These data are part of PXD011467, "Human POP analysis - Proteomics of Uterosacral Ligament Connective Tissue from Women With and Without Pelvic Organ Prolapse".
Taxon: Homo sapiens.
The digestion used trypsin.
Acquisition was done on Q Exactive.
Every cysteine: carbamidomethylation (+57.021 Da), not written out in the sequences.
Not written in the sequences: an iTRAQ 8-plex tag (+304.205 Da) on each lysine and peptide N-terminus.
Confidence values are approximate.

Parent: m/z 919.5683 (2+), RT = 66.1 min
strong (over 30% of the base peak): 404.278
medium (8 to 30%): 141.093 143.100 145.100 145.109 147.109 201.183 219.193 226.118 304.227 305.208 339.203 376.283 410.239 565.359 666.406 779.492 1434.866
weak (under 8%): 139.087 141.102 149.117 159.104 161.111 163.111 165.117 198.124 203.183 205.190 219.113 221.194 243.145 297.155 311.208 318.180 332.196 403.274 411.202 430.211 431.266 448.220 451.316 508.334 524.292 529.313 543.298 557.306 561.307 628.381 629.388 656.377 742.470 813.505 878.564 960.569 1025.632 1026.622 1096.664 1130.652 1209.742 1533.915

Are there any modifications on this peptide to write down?
None to report.

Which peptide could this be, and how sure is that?
VPQIAFVITGGK
Match confidence: 99%
Alternative assignments: none close

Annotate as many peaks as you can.
198.124 (int. PQ-CO); 219.113 (int. AF); 226.118 (int. PQ); 305.208 (cleaved tag); 318.180 (int. AFV); 332.196 (int. IAF); 339.203 (int. PQI); 376.283 (a1); 404.278 (b1); 410.239 (int. PQIA); 431.266 (y6-NH3++); 451.316 (y1); 508.334 (y2); 557.306 (int. PQIAF); 565.359 (y3); 629.388 (b3); 656.377 (int. PQIAFV); 666.406 (y4); 742.470 (b4); 779.492 (y5); 813.505 (b5); 878.564 (y6); 960.569 (b6); 1025.632 (y7); 1096.664 (y8); 1209.742 (y9); 1434.866 (y11)

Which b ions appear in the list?
b1, b3, b4, b5 and b6.

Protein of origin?
Collagen alpha-3(VI) chain (COL6A3, P12111), residues 1743 to 1754.

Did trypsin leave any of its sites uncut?
None were missed.

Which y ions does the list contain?
y1, y2, y3, y4, y5, y6, y7, y8, y9 and y11.